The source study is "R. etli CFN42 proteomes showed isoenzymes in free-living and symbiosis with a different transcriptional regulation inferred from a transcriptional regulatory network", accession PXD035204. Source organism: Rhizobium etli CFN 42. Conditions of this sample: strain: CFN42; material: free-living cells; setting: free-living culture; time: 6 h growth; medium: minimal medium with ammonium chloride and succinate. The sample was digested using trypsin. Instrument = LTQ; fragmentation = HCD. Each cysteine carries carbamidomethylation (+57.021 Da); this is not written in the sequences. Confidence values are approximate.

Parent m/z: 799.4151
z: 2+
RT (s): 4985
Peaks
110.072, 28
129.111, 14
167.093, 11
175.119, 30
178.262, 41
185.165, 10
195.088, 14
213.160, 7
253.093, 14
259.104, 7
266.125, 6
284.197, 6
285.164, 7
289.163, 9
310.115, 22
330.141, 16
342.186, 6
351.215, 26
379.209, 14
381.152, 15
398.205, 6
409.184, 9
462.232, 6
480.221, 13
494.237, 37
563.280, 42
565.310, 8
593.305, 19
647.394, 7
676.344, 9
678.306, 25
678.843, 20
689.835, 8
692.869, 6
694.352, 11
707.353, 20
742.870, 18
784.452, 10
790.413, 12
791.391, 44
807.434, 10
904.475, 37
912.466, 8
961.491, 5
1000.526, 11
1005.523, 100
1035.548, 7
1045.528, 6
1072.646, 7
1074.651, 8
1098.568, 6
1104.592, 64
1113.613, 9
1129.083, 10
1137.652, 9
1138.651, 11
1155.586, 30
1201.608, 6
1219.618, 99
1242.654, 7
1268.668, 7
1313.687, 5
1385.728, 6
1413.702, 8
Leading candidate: IAGHDVTLLDTSAER (confidence 99%)
PTMs: none; Formula: C67H112N20O25; Theoretical neutral mass: 1596.8107 Da; Error: +3.1 ppm; Intensity explained: 71%; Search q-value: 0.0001; Species: Rhizobium etli
Fragment annotation: 1005.523 (y9), 1219.618 (y11), 1104.592 (y10), 791.391 (y7), 563.280 (y5), 904.475 (y8), 494.237 (b5), 175.119 (y1), 110.072 (immonium H), 351.215 (a4), 678.306 (y6), 310.115 (int(GHD)), 678.843 (y12++), 707.353 (y13++), 593.305 (b6), 742.870 (y14++), 381.152 (int(AGHD)), 379.209 (b4), 253.093 (int(HD)), 195.088 (int(GH)), 790.413 (precursor-H2O++), 694.352 (b7), 167.093 (int(GH-CO)), 807.434 (b8), 409.184 (int(GHDV)), 676.344 (b7-H2O), 1413.702 (y13), 565.310 (a6), 1035.548 (b10), 1201.608 (y11-H2O), 266.125 (int(AGH)), 462.232 (y4)